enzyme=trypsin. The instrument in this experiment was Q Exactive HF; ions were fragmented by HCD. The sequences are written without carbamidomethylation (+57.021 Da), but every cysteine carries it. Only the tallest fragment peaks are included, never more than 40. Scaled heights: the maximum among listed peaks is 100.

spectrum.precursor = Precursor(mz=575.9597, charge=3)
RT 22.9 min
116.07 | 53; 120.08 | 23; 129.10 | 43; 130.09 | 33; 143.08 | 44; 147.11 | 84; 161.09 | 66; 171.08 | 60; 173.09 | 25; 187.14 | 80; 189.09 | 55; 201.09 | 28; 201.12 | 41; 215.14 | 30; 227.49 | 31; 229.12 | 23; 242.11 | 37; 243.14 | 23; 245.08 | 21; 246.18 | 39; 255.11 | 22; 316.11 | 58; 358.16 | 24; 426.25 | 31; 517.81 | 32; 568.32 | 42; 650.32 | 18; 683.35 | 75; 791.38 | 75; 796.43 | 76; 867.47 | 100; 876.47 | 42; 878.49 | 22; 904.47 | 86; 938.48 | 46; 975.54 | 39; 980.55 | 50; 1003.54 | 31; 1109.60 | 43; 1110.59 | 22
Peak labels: 867.47: y9 | 147.11: y1 | 796.43: y8 | 683.35: y7 | 161.09: a2 | 171.08: b2-18 | 316.11: AED internal | 189.09: b2 | 980.55: y10 | 143.08: AA internal | 129.10: y1-18 | 1109.60: y11 | 568.32: y6 | 201.12: y2-17 | 242.11: b3-18 | 130.09: y1-17 | 426.25: y4 | 215.14: IE-28 internal | 201.09: AE internal | 173.09: TA internal | 358.16: EDI internal | 229.12: DI internal | 243.14: IE internal | 245.08: ED internal
First choice: STAEDIELALDAAHAAK (prob. 99%)
Formula: C73H120N20O28; Monoisotopic mass: 1724.8581 Da; Bonds covered: 9 of 16; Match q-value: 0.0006; Precursor neutral mass: 1724.857 Da; Order taken from the database: S1-T2, A3-I6, H14-A16